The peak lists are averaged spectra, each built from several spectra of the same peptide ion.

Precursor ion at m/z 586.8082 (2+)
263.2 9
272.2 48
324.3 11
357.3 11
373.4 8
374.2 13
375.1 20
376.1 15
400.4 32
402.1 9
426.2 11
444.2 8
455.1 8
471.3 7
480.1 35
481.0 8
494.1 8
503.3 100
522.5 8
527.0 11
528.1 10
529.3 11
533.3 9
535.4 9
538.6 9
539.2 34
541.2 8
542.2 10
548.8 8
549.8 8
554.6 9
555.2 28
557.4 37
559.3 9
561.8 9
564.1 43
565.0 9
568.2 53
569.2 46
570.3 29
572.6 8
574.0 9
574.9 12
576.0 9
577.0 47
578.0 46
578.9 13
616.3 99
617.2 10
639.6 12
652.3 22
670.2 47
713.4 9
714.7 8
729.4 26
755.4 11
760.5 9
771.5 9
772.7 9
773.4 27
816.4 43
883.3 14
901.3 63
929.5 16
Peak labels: y2 = 272.2, y3 = 400.4, y4 = 503.3, y5 = 616.3, y6 = 729.4, y7 = 816.4, y8 = 929.5, b4 = 357.3, b5 = 444.2, b6 = 557.4, b8 = 773.4, b9 = 901.3, b5-H2O = 426.2, b7-H2O = 652.3, b8-H2O = 755.4, y5 isotope = 617.2
Sequence: GGEISILCQPR (almost certain, 99%)
Theoretical neutral mass: 1171.6019 Da; Share of listed intensity explained: 42%; Backbone bonds with an ion: 7 of 10; Species: Rattus norvegicus

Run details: Biological source: Rattus norvegicus. The experiment used CID for fragmentation. Fragment masses are of low resolution, good to about 0.5 m/z.